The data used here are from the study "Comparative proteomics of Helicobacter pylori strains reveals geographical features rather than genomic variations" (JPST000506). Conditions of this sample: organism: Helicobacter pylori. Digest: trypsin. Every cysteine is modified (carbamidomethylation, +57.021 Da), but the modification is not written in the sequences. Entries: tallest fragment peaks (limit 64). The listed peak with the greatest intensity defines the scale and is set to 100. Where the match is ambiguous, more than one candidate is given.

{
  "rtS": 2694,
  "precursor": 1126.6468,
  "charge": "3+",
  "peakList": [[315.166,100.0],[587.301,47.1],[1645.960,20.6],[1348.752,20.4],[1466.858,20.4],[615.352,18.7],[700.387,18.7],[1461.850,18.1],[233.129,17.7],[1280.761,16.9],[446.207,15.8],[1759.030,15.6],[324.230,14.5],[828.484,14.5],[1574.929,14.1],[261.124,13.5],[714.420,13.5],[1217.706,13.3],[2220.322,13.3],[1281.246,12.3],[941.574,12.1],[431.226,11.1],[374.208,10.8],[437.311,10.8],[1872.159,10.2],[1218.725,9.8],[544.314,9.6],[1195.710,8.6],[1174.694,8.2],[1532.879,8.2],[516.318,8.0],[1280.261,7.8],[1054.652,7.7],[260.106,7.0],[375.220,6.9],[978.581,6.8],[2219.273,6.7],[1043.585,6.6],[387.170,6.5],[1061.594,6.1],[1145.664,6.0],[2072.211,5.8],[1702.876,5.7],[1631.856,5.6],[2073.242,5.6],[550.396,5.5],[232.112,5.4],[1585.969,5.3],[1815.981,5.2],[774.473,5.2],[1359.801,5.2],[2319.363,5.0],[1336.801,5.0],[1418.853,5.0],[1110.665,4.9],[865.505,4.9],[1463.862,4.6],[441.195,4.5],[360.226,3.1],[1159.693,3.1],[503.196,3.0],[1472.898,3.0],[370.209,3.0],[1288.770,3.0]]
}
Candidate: SVQMPYLGLAVFSLLLALIMYLLKLPDVEK
Match probability: 50%
Could also be: SVQMPYLGLAVFSLILALIMYLLKLPDVEK [50%]
Observed mass: 3376.919 Da
Explained peaks (top candidate):
* 232.112 = internal QM-CO
* 233.129 = internal PY-CO
* 260.106 = internal QM
* 261.124 = internal PY
* 315.166 = b3
* 374.208 = internal PYL
* 375.220 = y3
* 431.226 = internal PYLG
* 441.195 = internal PDVE
* 446.207 = b4
* 544.314 = internal PYLGL
* 587.301 = y5
* 615.352 = internal PYLGLA
* 700.387 = y6
* 828.484 = y7
* 941.574 = y8
* 1054.652 = y9
* 1159.693 = y20 2+
* 1217.706 = y10
* 1280.261 = y23 2+
* 1280.761 = y23 2+ iso1
* 1336.801 = y24 2+
* 1348.752 = y11
* 1461.850 = y12
* 1466.858 = y26 2+
* 1574.929 = y13
* 1645.960 = y14
* 1759.030 = y15
* 1872.159 = y16
* 2072.211 = y18
* 2219.273 = y19